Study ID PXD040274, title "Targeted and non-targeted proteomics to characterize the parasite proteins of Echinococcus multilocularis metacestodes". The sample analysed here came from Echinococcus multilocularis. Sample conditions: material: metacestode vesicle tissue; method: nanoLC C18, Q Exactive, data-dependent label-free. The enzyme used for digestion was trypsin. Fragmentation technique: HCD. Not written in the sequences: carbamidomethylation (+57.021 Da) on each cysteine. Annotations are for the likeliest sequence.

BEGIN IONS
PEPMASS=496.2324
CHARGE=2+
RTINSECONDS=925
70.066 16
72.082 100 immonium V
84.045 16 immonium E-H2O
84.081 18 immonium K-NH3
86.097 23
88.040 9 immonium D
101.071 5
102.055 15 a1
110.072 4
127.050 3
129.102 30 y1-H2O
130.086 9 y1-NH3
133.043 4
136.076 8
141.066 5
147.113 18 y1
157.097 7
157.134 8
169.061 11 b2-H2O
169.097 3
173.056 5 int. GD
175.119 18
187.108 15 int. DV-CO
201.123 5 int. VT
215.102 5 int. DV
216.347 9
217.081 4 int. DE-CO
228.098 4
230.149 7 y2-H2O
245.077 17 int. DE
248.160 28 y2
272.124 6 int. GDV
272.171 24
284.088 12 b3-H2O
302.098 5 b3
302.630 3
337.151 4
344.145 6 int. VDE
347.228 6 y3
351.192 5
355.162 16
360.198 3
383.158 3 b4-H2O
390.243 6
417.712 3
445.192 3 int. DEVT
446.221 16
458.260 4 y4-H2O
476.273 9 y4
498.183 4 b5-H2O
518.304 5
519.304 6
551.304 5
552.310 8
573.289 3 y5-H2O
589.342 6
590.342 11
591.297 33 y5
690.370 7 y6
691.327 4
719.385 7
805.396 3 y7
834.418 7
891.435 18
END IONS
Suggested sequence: EGDVDEVTK
Confidence: confident, 99%
Modifications: none
Monoisotopic mass: 990.4506 Da
Matched intensity: 60%
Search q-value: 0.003
Observed mass: 990.450 Da